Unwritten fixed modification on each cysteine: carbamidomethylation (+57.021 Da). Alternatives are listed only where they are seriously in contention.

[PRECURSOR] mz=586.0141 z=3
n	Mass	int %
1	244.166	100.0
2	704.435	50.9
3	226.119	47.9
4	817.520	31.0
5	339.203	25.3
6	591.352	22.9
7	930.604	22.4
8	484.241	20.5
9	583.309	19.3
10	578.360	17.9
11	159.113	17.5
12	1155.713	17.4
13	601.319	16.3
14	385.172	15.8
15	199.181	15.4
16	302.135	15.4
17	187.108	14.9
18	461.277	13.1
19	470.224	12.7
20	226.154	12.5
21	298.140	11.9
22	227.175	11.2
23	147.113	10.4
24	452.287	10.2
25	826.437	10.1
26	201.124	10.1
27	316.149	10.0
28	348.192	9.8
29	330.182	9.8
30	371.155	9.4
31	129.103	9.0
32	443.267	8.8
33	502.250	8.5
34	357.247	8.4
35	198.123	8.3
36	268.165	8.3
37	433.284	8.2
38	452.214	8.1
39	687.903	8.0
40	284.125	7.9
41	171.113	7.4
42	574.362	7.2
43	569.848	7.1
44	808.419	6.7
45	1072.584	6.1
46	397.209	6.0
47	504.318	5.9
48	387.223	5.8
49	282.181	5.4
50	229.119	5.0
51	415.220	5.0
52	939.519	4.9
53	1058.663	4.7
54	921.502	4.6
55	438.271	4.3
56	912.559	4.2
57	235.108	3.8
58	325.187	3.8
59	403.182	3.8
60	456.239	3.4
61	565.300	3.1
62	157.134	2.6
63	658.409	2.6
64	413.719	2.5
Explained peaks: y1 at 147.11; y2 at 244.17; y3 at 357.25; y4 at 504.32; y5 at 591.35; y6 at 704.44; y7 at 817.52; y8 at 930.60; y9 at 1058.66; y10 at 1155.71; y10++ at 578.36; b2 at 187.11; b3 at 302.14; b4 at 415.22; b5 at 502.25; b6 at 601.32; b8 at 826.44; b9 at 939.52; y1-H2O at 129.10; y2-H2O at 226.15; y10-NH3++ at 569.85; b3-H2O at 284.13; b4-H2O at 397.21; b5-H2O at 484.24; b6-H2O at 583.31; b8-H2O at 808.42; b9-H2O at 921.50; a2 at 159.11; a4 at 387.22; int(PQ-CO) at 198.12; int(LI-CO) at 199.18; int(LS) at 201.12; int(PQ) at 226.12; int(LI) at 227.18; int(DL) at 229.12; int(SF) at 235.11; int(SDL-H2O) at 298.14; int(SDL) at 316.15; int(VPQ) at 325.19; int(LSF-H2O) at 330.18; int(PQL) at 339.20; int(LSF) at 348.19; int(SDLS) at 403.18; int(VPQL) at 438.27; int(PQLI) at 452.29; int(ILSF) at 461.28
Sequence: VSDLSVPQLILSFIPK
Match confidence: 99%
Modified residues: none | Elemental formula: C83H138N18O23 | Calculated mass: 1755.0182 Da | Explained intensity: 85% | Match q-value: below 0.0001 | Taxon: Photorhabdus laumondii | Residues the ladder does not order: V1-S2

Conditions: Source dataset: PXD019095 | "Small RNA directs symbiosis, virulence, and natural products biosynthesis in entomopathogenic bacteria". Material from Photorhabdus laumondii was analysed. For digestion, trypsin was used. Which instrument? Q Exactive.